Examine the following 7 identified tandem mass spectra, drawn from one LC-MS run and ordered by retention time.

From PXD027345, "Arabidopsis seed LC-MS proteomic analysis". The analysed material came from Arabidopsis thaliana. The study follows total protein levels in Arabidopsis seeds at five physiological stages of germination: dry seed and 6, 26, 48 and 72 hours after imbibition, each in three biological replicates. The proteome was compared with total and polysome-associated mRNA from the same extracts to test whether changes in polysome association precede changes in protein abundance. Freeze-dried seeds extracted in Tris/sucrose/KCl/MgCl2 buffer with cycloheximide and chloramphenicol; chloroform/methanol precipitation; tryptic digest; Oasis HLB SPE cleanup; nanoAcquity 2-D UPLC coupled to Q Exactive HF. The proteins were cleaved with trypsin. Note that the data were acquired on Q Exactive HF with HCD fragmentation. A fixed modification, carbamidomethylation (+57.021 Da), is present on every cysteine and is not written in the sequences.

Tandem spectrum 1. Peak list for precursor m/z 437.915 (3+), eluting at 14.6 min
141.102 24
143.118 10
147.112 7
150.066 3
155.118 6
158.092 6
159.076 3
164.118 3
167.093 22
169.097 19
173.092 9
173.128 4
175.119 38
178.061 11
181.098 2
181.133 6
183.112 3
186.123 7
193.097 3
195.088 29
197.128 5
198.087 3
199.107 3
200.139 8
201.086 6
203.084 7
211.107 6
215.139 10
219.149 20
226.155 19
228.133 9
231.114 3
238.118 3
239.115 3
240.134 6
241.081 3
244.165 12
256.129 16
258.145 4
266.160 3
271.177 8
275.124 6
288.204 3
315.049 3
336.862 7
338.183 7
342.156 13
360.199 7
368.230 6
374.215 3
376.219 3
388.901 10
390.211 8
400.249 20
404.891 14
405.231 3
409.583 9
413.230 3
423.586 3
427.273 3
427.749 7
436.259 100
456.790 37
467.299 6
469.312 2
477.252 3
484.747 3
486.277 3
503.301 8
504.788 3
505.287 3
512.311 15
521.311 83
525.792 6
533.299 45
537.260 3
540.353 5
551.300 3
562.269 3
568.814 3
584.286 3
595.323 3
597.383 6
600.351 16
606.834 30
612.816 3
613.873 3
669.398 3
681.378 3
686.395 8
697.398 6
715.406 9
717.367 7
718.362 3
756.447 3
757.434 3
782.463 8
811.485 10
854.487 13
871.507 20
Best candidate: VFGHPASIATRR 99%
Theoretical neutral mass: 1310.7208 Da
Bonds covered: 6 of 11
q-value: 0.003
Observed mass: 1310.723 Da
What each peak is:
- 436.26: y8²⁺
- 533.30: y10²⁺
- 175.12: y1
- 606.83: y11²⁺
- 871.51: y8
- 219.15: a2
- 256.13: int. PAS
- 404.89: y11³⁺
- 854.49: y8-NH3
- 342.16: int. FGH
- 686.40: y6-NH3
- 503.30: y4
- 336.86: y9³⁺
- 427.75: y8-NH3²⁺
- 158.09: y1-NH3
- 505.29: y9²⁺ isotope
- 504.79: y9²⁺
- 486.28: y4-NH3
- 756.45: y7-H2O
- 238.12: int. PAS-H2O
- 757.43: y7-NH3

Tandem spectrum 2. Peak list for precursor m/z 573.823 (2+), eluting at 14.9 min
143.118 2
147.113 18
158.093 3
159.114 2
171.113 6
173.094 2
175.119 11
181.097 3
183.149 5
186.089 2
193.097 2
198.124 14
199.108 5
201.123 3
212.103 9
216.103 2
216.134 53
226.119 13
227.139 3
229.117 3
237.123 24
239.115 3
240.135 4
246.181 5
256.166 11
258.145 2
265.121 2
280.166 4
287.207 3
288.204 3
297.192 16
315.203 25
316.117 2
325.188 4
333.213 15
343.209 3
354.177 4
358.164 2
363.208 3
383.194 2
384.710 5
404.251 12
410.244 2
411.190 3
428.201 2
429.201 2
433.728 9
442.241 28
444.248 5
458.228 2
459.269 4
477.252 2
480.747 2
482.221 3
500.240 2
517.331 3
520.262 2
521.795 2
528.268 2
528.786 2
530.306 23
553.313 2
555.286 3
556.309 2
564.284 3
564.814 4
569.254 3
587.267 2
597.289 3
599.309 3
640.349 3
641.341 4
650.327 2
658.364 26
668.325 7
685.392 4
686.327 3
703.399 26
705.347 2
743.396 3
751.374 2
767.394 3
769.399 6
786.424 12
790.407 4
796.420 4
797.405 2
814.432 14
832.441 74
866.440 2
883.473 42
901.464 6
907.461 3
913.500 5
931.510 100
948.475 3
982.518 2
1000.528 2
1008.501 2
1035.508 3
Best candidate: SKVEEGLASVK 99%
Theoretical neutral mass: 1145.6292 Da
Bonds covered: 9 of 10
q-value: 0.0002
Observed mass: 1145.631 Da
What each peak is:
- 931.51: y9
- 832.44: y8
- 216.13: b2
- 703.40: y7
- 315.20: b3
- 530.31: y10²⁺
- 147.11: y1
- 297.19: b3-H2O
- 333.21: y3
- 814.43: b8
- 198.12: b2-H2O
- 404.25: y4
- 171.11: int. GL
- 901.46: b9
- 199.11: b2-NH3
- 913.50: y9-H2O
- 246.18: y2
- 444.25: b4
- 564.81: parent-H2O²⁺
- 685.39: y7-H2O
- 796.42: b8-H2O
- 517.33: y5
- 743.40: b7
- 229.12: int. VE
- 287.21: a3
- 143.12: int. GL-CO
- 1000.53: b10
- 521.80: y10-NH3²⁺
- 797.41: b8-NH3
- 429.20: int. EEGL
- 982.52: b10-H2O
Probably co-isolated: LSGTGSEGATIR, 2+, precursor 574.80. Ions: y1 175.12, b2 201.12, b3 258.15, y2 288.20, y8 790.41, y10 948.48, y11 1035.51

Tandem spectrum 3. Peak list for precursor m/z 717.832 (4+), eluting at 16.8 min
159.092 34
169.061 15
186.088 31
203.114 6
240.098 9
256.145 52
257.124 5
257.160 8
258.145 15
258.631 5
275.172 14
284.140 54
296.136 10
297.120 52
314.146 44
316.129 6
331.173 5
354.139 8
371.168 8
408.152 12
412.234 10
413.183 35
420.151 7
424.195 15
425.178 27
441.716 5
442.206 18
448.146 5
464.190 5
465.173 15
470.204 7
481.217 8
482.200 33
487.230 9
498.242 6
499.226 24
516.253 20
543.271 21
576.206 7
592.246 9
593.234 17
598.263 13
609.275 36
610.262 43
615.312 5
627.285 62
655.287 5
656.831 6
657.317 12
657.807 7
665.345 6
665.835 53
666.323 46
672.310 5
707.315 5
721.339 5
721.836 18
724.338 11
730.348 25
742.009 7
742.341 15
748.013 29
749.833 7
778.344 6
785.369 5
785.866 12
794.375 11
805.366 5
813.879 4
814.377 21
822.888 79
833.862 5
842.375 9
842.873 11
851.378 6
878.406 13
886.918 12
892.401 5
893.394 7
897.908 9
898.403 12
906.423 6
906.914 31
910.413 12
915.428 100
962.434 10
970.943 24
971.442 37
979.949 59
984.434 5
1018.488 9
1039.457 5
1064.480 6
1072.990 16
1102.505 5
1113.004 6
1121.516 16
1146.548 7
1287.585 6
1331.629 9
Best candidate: QGQQGQPWEGQGQQGQQGFRDMHQK 99%
Theoretical neutral mass: 2867.2906 Da
Bonds covered: 18 of 24
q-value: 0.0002
Observed mass: 2867.299 Da
What each peak is:
- 915.43: y16²⁺
- 822.89: y14²⁺
- 627.29: b6
- 979.95: y17²⁺
- 284.14: int. PW
- 256.15: int. PW-CO
- 297.12: b3-NH3
- 666.32: y11²⁺
- 314.15: b3
- 610.26: b6-NH3
- 971.44: y17-NH3²⁺
- 609.28: b6-H2O
- 413.18: int. PWE
- 159.09: imm. W
- 482.20: b5-NH3
- 186.09: b2
- 906.91: y16-NH3²⁺
- 748.01: y19³⁺
- 425.18: b4-NH3
- 730.35: y12²⁺
- 970.94: y17-H2O²⁺
- 499.23: b5
- 543.27: y4
- 814.38: y14-NH3²⁺
- 442.21: b4
- 721.84: y12-NH3²⁺
- 1121.52: y19²⁺
- 1072.99: y18²⁺
- 169.06: b2-NH3
- 424.20: b4-H2O
- 258.15: y2-NH3
- 275.17: y2
- 878.41: y15-NH3²⁺
- 598.26: int. PWEGQ
- 785.87: y13-NH3²⁺
- 886.92: y15²⁺
- 657.32: y11-H2O²⁺
- 910.41: b8
- 794.38: y13²⁺
- 724.34: b7
- 412.23: y3
- 296.14: b3-H2O
- 1018.49: y8
- 1331.63: y11
- 487.23: y12³⁺
- 257.16: y2-H2O
- 371.17: int. GQQG
- 481.22: b5-H2O
- 657.81: y11-NH3²⁺
- 893.39: b8-NH3
- 1146.55: y9
- 470.20: int. PWEG
- 1113.00: y19-NH3²⁺
- 1064.48: y18-NH3²⁺
- 906.42: y16-H2O²⁺
- 316.13: int. WE
- 892.40: b8-H2O
- 707.32: b7-NH3
- 1039.46: b9
- 721.34: y12-H2O²⁺
- 785.37: y13-H2O²⁺
- 257.12: int. QQ
- 655.29: int. PWEGQG
- 813.88: y14-H2O²⁺

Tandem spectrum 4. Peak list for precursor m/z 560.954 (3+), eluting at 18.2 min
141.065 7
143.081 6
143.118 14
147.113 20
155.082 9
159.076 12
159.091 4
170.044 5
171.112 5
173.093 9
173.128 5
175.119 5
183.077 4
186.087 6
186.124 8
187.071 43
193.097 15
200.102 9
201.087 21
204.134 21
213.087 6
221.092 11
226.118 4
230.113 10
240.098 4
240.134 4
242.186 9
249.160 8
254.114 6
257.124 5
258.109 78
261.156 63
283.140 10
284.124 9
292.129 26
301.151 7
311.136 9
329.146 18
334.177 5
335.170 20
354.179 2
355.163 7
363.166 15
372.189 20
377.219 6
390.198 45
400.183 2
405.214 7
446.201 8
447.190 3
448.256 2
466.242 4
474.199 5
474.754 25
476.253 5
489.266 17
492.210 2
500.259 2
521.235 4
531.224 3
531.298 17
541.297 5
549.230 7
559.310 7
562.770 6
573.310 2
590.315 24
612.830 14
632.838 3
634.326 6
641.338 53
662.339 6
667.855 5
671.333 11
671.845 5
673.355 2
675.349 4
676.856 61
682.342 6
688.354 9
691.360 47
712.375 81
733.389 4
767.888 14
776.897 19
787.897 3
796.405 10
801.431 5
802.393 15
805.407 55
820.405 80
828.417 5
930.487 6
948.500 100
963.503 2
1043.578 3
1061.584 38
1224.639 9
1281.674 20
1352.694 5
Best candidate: AGEAAGYIKETTVEGGK 99%
Theoretical neutral mass: 1679.8366 Da
Bonds covered: 16 of 16
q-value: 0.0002
Observed mass: 1679.840 Da
What each peak is:
- 948.50: y9
- 712.38: y14²⁺
- 820.41: y8
- 258.11: b3
- 261.16: y3
- 676.86: y13²⁺
- 805.41: y16²⁺
- 641.34: y12²⁺
- 691.36: y7
- 390.20: y4
- 187.07: int. GE
- 1061.58: y10
- 292.13: int. AGY
- 474.75: y9²⁺
- 590.32: y6
- 201.09: int. EA
- 204.13: y2
- 372.19: y4-H2O
- 147.11: y1
- 1281.67: y12
- 776.90: y15²⁺
- 329.15: b4
- 489.27: y5
- 531.30: y10²⁺
- 193.10: int. GY-CO
- 363.17: int. AAGY
- 802.39: y8-H2O
- 612.83: y11²⁺
- 159.08: int. GE-CO
- 221.09: int. GY
- 230.11: a3
- 796.41: y16-H2O²⁺
- 242.19: int. IK
- 311.14: b4-H2O
- 1224.64: y11
- 200.10: int. AAG
- 173.09: int. EA-CO
- 186.12: y2-H2O
- 301.15: a4
- 405.21: int. AGYI
- 143.08: int. AA
- 930.49: y9-H2O
- 667.86: y13-H2O²⁺
- 1352.69: y13
- 334.18: int. GYI
- 466.24: y9-NH3²⁺
- 240.10: b3-H2O
- 183.08: int. EA-H2O
- 1043.58: y10-H2O
- 400.18: b5
- 673.36: y7-H2O

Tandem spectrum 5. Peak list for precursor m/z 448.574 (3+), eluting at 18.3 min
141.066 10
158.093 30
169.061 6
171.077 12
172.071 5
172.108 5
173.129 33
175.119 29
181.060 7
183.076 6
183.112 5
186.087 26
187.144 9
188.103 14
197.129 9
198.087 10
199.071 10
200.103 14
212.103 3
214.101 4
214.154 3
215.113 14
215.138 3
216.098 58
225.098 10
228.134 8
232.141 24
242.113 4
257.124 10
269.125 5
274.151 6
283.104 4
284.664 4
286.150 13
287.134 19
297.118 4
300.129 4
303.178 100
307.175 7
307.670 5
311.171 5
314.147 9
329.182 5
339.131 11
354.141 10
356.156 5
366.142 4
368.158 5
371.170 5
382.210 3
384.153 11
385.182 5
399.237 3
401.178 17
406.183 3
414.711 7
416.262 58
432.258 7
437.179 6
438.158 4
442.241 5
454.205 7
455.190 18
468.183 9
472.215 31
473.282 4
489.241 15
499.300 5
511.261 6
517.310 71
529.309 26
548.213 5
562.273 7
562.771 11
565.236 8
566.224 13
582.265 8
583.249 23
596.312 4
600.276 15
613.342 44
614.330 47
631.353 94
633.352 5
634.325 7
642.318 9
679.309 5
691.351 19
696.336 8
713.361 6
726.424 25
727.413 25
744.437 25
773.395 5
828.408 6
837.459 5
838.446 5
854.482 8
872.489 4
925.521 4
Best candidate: TNANAQINTLAGR 99%
Theoretical neutral mass: 1342.6953 Da
Bonds covered: 11 of 12
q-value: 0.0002
Observed mass: 1342.700 Da
What each peak is:
- 303.18: y3
- 631.35: y6
- 517.31: y5
- 416.26: y4
- 216.10: b2
- 614.33: y6-NH3
- 613.34: y6-H2O
- 472.22: b5
- 158.09: y1-NH3
- 175.12: y1
- 186.09: int. NA
- 727.41: y7-NH3
- 726.42: y7-H2O
- 744.44: y7
- 232.14: y2
- 583.25: b6-NH3
- 287.13: b3
- 455.19: b5-NH3
- 401.18: b4
- 600.28: b6
- 200.10: int. AQ
- 188.10: a2
- 215.11: y2-NH3
- 286.15: y3-NH3
- 384.15: b4-NH3
- 257.12: int. ANA
- 198.09: b2-H2O
- 199.07: b2-NH3
- 187.14: int. TL-CO
- 197.13: int. TL-H2O
- 314.15: int. NAQ
- 854.48: y8-H2O
- 582.27: b6-H2O
- 696.34: b7-NH3
- 228.13: int. IN
- 454.21: b5-H2O
- 307.18: y6-H2O²⁺
- 713.36: b7
- 385.18: int. ANAQ
- 329.18: int. INT
- 499.30: y5-H2O
- 269.13: b3-H2O
- 311.17: int. INT-H2O
- 371.17: int. NANA
- 307.67: y6-NH3²⁺
- 172.11: int. AQ-CO
- 925.52: y9-H2O
- 300.13: int. NAN
- 872.49: y8
- 399.24: y4-NH3
- 215.14: int. TL

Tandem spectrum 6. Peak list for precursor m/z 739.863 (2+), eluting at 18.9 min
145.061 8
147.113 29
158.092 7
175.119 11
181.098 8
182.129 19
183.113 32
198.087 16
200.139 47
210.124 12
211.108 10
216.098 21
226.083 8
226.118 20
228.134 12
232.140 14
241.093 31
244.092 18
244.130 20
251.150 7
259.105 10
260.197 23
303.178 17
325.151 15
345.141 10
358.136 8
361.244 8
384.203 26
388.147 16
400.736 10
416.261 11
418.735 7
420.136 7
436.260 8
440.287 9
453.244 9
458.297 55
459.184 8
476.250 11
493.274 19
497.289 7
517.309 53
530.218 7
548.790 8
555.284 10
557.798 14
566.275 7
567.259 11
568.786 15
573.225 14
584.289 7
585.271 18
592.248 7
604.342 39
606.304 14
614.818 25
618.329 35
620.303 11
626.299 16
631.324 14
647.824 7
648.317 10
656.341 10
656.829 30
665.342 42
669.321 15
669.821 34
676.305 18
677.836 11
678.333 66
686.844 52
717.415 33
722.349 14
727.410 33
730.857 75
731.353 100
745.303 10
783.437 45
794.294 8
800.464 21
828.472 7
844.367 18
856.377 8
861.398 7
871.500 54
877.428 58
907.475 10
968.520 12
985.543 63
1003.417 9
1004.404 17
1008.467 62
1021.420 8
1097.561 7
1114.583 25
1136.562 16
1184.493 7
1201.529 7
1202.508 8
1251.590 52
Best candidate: QVDKMCVCPTLK 99%
Theoretical neutral mass: 1477.7091 Da
Bonds covered: 9 of 11
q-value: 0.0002
Species: Arabidopsis thaliana
Observed mass: 1477.711 Da
What each peak is:
- 731.35: parent-NH3²⁺
- 730.86: parent-H2O²⁺
- 1008.47: y8
- 877.43: y7
- 458.30: y4
- 1251.59: y10
- 200.14: a2
- 618.33: y5
- 147.11: y1
- 260.20: y2
- 844.37: b7-NH3
- 585.27: b5-NH3
- 1004.40: b8-NH3
- 1136.56: y9
- 626.30: y10²⁺
- 325.15: b3-H2O
- 568.79: y9²⁺
- 210.12: b2-H2O
- 228.13: b2
- 745.30: b6-NH3
- 211.11: b2-NH3
- 1003.42: b8-H2O
- 440.29: y4-H2O
- 453.24: b4-H2O
- 1202.51: b10-NH3
- 361.24: y3
- 1021.42: b8
- 861.40: b7
- 420.14: int. CVC
- 584.29: b5-H2O

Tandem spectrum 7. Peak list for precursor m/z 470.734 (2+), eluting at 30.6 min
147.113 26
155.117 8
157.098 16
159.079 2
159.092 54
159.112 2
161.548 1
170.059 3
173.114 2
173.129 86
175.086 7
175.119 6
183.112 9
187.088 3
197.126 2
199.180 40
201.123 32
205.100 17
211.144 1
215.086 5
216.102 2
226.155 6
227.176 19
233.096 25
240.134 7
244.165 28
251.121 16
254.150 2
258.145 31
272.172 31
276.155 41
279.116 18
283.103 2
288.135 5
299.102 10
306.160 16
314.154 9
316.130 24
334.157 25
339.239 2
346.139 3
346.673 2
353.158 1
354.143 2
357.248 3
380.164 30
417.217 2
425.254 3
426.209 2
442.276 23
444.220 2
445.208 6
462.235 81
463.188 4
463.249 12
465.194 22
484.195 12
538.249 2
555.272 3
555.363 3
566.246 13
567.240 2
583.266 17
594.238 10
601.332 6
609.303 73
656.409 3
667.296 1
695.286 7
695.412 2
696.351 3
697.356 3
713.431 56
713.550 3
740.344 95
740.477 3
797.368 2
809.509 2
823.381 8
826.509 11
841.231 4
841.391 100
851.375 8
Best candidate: VTMFWEK 99%
Theoretical neutral mass: 939.4524 Da
Bonds covered: 6 of 6
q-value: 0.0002
Observed mass: 939.453 Da
What each peak is:
- 841.39: y6
- 740.34: y5
- 173.13: a2
- 462.24: y3
- 609.30: y4
- 159.09: imm. W
- 276.16: y2
- 201.12: b2
- 258.15: y2-H2O
- 380.16: int. TMF
- 147.11: y1
- 233.10: int. TM
- 334.16: int. FW
- 316.13: int. WE
- 465.19: int. MFW
- 279.12: int. MF
- 205.10: int. TM-CO
- 306.16: int. FW-CO
- 251.12: int. MF-CO
- 566.25: int. TMFW
- 594.24: int. MFWE
- 183.11: b2-H2O
- 314.15: b3-H2O
- 823.38: y6-H2O
- 445.21: y3-NH3
- 288.14: int. WE-CO
- 215.09: int. TM-H2O
- 444.22: y3-H2O
Probably co-isolated: ILGTIPLGR, 2+, precursor 470.30. Ions: y1 175.12, b2 227.18, y4 442.28, y5 555.36, y6 656.41, y7 713.43, y8 826.51